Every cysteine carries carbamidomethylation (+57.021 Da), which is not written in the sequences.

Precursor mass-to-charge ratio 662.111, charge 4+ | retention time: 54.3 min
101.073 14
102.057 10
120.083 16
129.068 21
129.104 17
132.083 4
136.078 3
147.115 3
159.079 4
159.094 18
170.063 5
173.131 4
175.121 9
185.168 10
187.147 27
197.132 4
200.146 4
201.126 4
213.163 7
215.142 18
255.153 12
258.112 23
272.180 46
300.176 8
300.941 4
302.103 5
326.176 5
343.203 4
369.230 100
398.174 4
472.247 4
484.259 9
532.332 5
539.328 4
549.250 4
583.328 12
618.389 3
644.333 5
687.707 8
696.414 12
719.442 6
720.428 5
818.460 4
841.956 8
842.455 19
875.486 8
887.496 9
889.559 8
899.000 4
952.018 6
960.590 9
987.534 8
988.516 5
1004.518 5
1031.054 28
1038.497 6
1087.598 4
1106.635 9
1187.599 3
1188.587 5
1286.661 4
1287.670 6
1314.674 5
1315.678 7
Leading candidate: GAEITISAEGADEKEAIAGLTETLKK, 90%
Matched intensity: 27%
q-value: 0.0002
Species: Brochothrix thermosphacta
Order not shown by the fragments: G1-A2, I4-T5, G10-I17, A18-L20, E22-K25
Fragment assignments: 1031.05 = y20^2 | 258.11 = b3 | 129.07 = b2 | 129.10 = y1-H2O | 101.07 = a2 | 102.06 = Imm-E | 887.50 = y17^2 | 960.59 = y9 | 687.71 = y20^3 | 987.53 = y19^2 | 719.44 = y6 | 952.02 = y18^2 | 343.20 = internal-AGLT | 472.25 = b5 | 1087.60 = y21^2 | 147.12 = y1 | 618.39 = y5

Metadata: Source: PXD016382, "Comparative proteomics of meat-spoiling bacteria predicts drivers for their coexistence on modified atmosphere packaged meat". Recorded for this sample: material: bacterial cells; medium: meat simulation medium; time: exponential growth phase. The peptides result from digestion with trypsin. Mass spectrometer Q Exactive HF-X, fragmentation HCD.